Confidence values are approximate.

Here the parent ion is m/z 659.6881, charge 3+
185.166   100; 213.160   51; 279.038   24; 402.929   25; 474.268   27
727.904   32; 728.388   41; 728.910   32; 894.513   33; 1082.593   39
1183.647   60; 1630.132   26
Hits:
1) IVYFDGVTTSGIIHAIDR	90%
Modifications: none | Formula: C90H141N23O27 | Share of listed intensity explained: 63% | Source protein: FAS1 domain-containing protein (RvY_06556-1, A0A1D1V8K7) | Protein's organism: Ramazzottius varieornatus | Observed mass: 1976.042 Da | Order taken from the database: I1-V2, Y3-V7, T9-S10, G11-H14, A15-R18
Labelled peaks:
a2: 185.17
y11: 1183.65
b2: 213.16
y10: 1082.59
y8: 894.51
y4: 474.27

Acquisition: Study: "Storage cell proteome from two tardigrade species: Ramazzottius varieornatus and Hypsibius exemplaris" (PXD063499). Species in the dataset: Ramazzottius varieornatus and Hypsibius exemplaris. Two tardigrade species with different desiccation tolerance were compared by proteomics of their isolated storage cells, aiming to identify protein differences that could explain the tolerance disparity. Storage cells were isolated from starved adult animals of each species. The sample: material: storage cells; treatment: starved 48 h. The enzyme used for digestion was trypsin. Mass spectrometer: Orbitrap Exploris 480. Fragmentation method: HCD.